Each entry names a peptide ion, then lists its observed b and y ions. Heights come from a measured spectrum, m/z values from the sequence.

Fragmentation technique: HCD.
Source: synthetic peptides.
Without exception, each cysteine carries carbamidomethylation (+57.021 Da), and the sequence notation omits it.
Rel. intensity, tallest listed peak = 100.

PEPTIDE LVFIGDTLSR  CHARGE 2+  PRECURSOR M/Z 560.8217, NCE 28
175.1190 (I=2) (y1)
213.1598 (I=91) (b2)
262.1510 (I=3) (y2)
360.2282 (I=45) (b3)
375.2350 (I=2) (y3)
381.2112 (I=3) (y7++)
454.7455 (I=19) (y8++)
473.3122 (I=3) (b4)
476.2827 (I=13) (y4)
504.2797 (I=1) (y9++)
591.3097 (I=8) (y5)
648.3311 (I=100) (y6)
761.4152 (I=35) (y7)
908.4836 (I=81) (y8)
1007.5520 (I=4) (y9)

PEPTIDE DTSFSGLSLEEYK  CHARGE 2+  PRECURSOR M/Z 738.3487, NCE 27
147.1128 (I=6) (y1)
217.0819 (I=17) (b2)
304.1139 (I=14) (b3)
310.1761 (I=17) (y2)
439.2187 (I=9) (y3)
538.2144 (I=6) (b5)
568.2613 (I=14) (y4)
586.7953 (I=3) (y10++)
681.3454 (I=14) (y5)
708.3199 (I=6) (b7)
768.3774 (I=51) (y6)
881.4615 (I=14) (y7)
938.4829 (I=57) (y8)
1025.5150 (I=100) (y9)
1172.5834 (I=26) (y10)
1259.6154 (I=26) (y11)

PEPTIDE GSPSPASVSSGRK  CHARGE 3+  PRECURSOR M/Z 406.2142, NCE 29
145.0608 (I=20) (b2)
147.1128 (I=2) (y1)
224.1373 (I=3) (y4++)
242.1135 (I=6) (b3)
267.6534 (I=12) (y5++)
317.1876 (I=2) (y6++)
329.1456 (I=3) (b4)
360.2354 (I=7) (y3)
360.7036 (I=7) (y7++)
396.2221 (I=9) (y8++)
426.1983 (I=2) (b5)
444.7485 (I=100) (y9++)
447.2674 (I=25) (y4)
488.2645 (I=100) (y10++)
497.2354 (I=3) (b6)
534.2994 (I=81) (y5)
536.7909 (I=10) (y11++)
584.2675 (I=2) (b7)
633.3679 (I=17) (y6)
720.3999 (I=43) (y7)
791.4370 (I=24) (y8)
888.4897 (I=15) (y9)
975.5218 (I=5) (y10)

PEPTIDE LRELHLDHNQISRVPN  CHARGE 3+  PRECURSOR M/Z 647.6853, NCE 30
133.0608 (I=50) (y1)
230.1135 (I=96) (y2)
270.1924 (I=11) (b2)
325.1927 (I=14) (b5++)
329.1819 (I=11) (y3)
343.2032 (I=68) (y6++)
399.2350 (I=11) (b3)
439.2481 (I=54) (b7++)
485.2831 (I=11) (y4)
507.7776 (I=61) (b8++)
532.7834 (I=79) (y9++)
564.7991 (I=100) (b9++)
572.3151 (I=61) (y5)
590.2969 (I=21) (y10++)
628.8284 (I=64) (b10++)
649.3780 (I=29) (b5)
685.3992 (I=75) (y6)
762.4621 (I=29) (b6)
806.9370 (I=54) (b13++)
813.4577 (I=54) (y7)
836.4317 (I=11) (y14++)
856.4712 (I=46) (b14++)
877.4890 (I=89) (b7)
927.5007 (I=50) (y8)
1064.5596 (I=18) (y9)